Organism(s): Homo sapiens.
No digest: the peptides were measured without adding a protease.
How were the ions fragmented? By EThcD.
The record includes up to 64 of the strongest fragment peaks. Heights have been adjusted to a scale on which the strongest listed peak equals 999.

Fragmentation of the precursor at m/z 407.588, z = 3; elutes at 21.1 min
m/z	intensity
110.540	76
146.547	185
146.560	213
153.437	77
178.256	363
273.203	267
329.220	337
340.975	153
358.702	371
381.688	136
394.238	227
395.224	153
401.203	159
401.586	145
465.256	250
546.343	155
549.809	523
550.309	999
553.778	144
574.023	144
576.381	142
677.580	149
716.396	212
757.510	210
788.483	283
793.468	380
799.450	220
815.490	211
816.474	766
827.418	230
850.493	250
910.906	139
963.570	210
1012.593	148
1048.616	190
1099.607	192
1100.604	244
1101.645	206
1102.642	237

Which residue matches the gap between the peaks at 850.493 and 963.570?
Between the peaks lies a gap of 113.077, matching leucine or isoleucine (L/I), for which the residue mass is 113.084.

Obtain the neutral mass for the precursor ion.
Computed: 1219.742 Da. Method: (m/z − 1.00728) × 3.

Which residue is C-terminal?
K (lysine).

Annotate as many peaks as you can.
  401.586 precursor-18^3
  465.256 c4
  546.343 c10^2
  757.510 z7
  793.468 c7
  850.493 c8
  963.570 c9
  1048.616 z10

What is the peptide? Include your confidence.
RAYGLKSGLKK
Chance of being right: 99%

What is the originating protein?
X-ray repair cross-complementing protein 6 (XRCC6, P12956), residues 586 to 596.

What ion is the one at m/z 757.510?
mz=757.510; ion=z7; description=the last 7 residues (LKSGLKK), charge 1+

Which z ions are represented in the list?
z7 and z10.

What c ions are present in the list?
c4, c7, c8, c9 and c10.